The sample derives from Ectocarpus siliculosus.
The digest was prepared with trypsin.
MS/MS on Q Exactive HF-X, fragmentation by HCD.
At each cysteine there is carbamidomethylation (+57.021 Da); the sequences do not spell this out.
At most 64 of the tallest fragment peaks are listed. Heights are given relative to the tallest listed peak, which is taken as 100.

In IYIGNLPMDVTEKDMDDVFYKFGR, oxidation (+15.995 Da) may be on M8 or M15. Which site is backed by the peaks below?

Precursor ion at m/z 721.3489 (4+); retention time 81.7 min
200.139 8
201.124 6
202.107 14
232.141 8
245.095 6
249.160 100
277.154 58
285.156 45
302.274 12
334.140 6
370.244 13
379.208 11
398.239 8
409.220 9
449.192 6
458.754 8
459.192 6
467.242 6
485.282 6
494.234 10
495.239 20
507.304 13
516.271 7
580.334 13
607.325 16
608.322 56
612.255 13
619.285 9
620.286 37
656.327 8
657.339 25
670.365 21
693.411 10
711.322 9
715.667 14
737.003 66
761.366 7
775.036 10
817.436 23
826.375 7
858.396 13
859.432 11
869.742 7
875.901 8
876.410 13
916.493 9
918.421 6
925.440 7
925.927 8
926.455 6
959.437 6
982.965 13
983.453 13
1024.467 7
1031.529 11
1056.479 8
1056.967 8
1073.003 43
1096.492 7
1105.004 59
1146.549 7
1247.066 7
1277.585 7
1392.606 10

The modification is located at M8, i.e. IYIGNLPM[Oxidation]DVTEKDMDDVFYKFGR. On the basis of y14++ at 875.901, y16++ at 982.965 and y11 at 1392.606, the site that fits is M8, not M15.

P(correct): 0.99
Identified fragments: 201.124 -> int. VT, 232.141 -> y2, 245.095 -> int. PM[Oxidation], 249.160 -> a2, 277.154 -> b2, 285.156 -> int. IGN, 379.208 -> y3, 398.239 -> int. IGNL, 409.220 -> y6++, 458.754 -> y7++, 459.192 -> int. PM[Oxidation]DV, 507.304 -> y4, 516.271 -> y8++, 670.365 -> y5, 737.003 -> y18+++, 817.436 -> y6, 875.901 -> y14++, 876.410 -> y14++ isotope, 916.493 -> y7, 925.440 -> y15++, 982.965 -> y16++, 1024.467 -> b18-H2O++, 1031.529 -> y8, 1056.479 -> y17++, 1073.003 -> y18-CH4SO++, 1096.492 -> y18-NH3++, 1105.004 -> y18++, 1146.549 -> y9, 1247.066 -> y21++, 1277.585 -> y10, 1392.606 -> y11